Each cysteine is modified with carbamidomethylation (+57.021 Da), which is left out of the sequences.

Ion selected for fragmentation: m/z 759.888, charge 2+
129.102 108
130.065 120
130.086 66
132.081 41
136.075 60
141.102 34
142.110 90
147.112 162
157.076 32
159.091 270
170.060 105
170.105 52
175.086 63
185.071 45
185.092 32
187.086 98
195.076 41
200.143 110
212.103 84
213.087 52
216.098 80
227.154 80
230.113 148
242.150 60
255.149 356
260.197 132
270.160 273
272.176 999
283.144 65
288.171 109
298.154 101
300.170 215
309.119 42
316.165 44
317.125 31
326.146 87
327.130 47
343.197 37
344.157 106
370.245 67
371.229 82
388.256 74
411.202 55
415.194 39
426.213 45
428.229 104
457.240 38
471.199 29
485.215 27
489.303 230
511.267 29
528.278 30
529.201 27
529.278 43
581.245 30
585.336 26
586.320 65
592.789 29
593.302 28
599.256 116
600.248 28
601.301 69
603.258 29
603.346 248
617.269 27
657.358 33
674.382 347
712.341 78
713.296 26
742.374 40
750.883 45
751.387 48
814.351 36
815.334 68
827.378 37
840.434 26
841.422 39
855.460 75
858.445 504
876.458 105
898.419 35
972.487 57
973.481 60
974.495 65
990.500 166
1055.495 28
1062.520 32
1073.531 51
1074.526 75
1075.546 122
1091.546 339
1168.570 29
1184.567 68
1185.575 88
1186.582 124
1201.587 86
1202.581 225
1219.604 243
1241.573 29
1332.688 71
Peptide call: WIQTNW(ox)ANTQIK - 0.90
Elemental formula: C69H103N19O20; Theoretical neutral mass: 1517.7627 Da; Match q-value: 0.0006; Source protein: Candidate alpha amylase Glycoside hydrolase family 13 (Fjoh_1948, A5FII4); Residues: 434-445; Order not fixed by the main ion series: none
Peak annotations: 129.102 [y1-H2O+]; 130.086 [y1-NH3+]; 147.112 [y1+]; 159.091 [W immonium]; 212.103 [int(QT-H2O)]; 216.098 [int(TN)]; 230.113 [int(QT)]; 242.150 [int(IQ)]; 260.197 [y2+]; 272.176 [a2+]; 300.170 [b2+]; 317.125 [int(NW(ox))]; 326.146 [int(QTN-H2O)]; 343.197 [int(IQT)]; 344.157 [int(QTN)]; 370.245 [y3-H2O+]; 371.229 [y3-NH3+]; 388.256 [y3+]; 411.202 [b3-NH3+]; 415.194 [int(ANTQ)]; 428.229 [b3+]; 457.240 [int(IQTN)]; 489.303 [y4+]; 511.267 [b4-H2O+]; 529.278 [b4+]; 585.336 [y5-H2O+]; 586.320 [y5-NH3+]; 601.301 [y10-H2O++]; 603.346 [y5+]; 657.358 [y6-NH3+]; 674.382 [y6+]; 750.883 [prec-H2O++]; 751.387 [prec-H2O++ 13C]; 827.378 [b6-H2O+]; 858.445 [y7-H2O+]; 876.458 [y7+]; 898.419 [b7-H2O+]; 972.487 [y8-H2O+]; 973.481 [y8-NH3+]; 990.500 [y8+]; 1073.531 [y9-H2O+]; 1074.526 [y9-NH3+]; 1091.546 [y9+]; 1201.587 [y10-H2O+]; 1202.581 [y10-NH3+]; 1219.604 [y10+]; 1241.573 [b10-H2O+]; 1332.688 [y11+]

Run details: Sample: Flavobacterium johnsoniae UW101. Recorded for this sample: strain: UW101; extract: SDS-PAGE gel bands, trypsin digest. Protein cleavage by trypsin. Analysis was carried out on Orbitrap Fusion Lumos.